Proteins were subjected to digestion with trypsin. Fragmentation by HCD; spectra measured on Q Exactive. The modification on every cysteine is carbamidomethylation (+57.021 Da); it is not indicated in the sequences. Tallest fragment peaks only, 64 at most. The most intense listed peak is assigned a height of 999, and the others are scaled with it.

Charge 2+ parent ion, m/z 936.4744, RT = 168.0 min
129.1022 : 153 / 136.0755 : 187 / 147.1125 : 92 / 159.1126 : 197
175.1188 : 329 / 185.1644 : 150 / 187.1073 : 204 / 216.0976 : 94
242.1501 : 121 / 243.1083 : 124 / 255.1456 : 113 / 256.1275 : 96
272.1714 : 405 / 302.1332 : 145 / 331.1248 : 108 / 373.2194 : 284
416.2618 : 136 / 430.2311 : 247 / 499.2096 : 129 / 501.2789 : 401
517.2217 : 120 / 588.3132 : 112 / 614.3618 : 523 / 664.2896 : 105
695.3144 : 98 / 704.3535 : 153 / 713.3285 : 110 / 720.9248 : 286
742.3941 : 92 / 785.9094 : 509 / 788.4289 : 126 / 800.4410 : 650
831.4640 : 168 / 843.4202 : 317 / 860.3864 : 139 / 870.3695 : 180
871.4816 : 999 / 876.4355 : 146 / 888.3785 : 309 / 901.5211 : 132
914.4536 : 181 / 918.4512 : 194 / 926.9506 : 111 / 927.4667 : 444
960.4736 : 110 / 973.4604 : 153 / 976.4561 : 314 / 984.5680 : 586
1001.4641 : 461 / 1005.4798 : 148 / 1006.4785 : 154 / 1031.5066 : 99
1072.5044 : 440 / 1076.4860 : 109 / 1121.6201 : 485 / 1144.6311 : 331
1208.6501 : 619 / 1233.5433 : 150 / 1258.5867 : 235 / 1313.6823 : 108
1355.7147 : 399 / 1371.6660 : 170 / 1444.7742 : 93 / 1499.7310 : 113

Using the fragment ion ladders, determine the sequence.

From precursor m/z 936.4744 and charge 2+, the neutral mass comes to 1870.934 Da.

The y ladder begins at 19.018 (water plus a proton) and is read from the C-terminus:
y1 175.1188: +156.1010 = R
y2 272.1714: +97.0526 = P
y3 373.2194: +101.0480 = T
y4 501.2789: +128.0595 = Q
y5 614.3618: +113.0829 = L/I
y6 800.4410: +186.0792 = W
y7 871.4816: +71.0406 = A
y8 984.5680: +113.0864 = L/I
y9 1121.6201: +137.0521 = H
y10 1208.6501: +87.0300 = S
y11 1355.7147: +147.0646 = F
Subtracting the last y ion from MH+: 516.23 = a stretch of undetermined residues

b ladder from the N-terminus, baseline proton = 1.007:
b2 187.1073: +186.1000 = a gap consistent with S + V
b3 302.1332: +115.0259 = D
b5 517.2217: +215.0885 = a gap consistent with N + T, or Q + S
b6 664.2896: +147.0679 = F
b8 888.3785: +224.0889 = a gap consistent with H + S
b9 1001.4641: +113.0856 = L/I
b10 1072.5044: +71.0403 = A
b11 1258.5867: +186.0823 = W
b12 1371.6660: +113.0793 = L/I
b13 1499.7310: +128.0650 = Q
The last b ion falls 354.20 short of MH+ minus water, which corresponds to a stretch of undetermined residues

Together the steps give (186.1000 Da)D(215.0885 Da)FSHLAWLQTPR, with each open stretch written as its mass. L is written for L/I.

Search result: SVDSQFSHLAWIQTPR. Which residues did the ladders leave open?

186.1000 Da is SV, whose residues add up to 186.100.
215.0885 Da is SQ, whose residues add up to 215.091.
Calculated mass 1870.933 Da; observed 1870.934 Da.

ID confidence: 0.99
Peak labels: y7 (871.4816) | y6 (800.4410) | y10 (1208.6501) | y8 (984.5680) | y5 (614.3618) | y13^2 (785.9094) | y9 (1121.6201) | b9 (1001.4641) | parent-18^2 (927.4667) | b10 (1072.5044) | y2 (272.1714) | y4 (501.2789) | y11 (1355.7147) | y1 (175.1188) | y14^2 (843.4202) | b8 (888.3785) | y3 (373.2194) | b11 (1258.5867) | b2 (187.1073) | a2 (159.1126) | b8-18 (870.3695) | b12 (1371.6660) | b3 (302.1332) | a8 (860.3864) | b5-18 (499.2096) | int(IQ) (242.1501) | b5 (517.2217) | b13 (1499.7310) | y2-17 (255.1456) | int(DSQ) (331.1248) | b6 (664.2896) | int(SQ) (216.0976) | y12^2 (742.3941)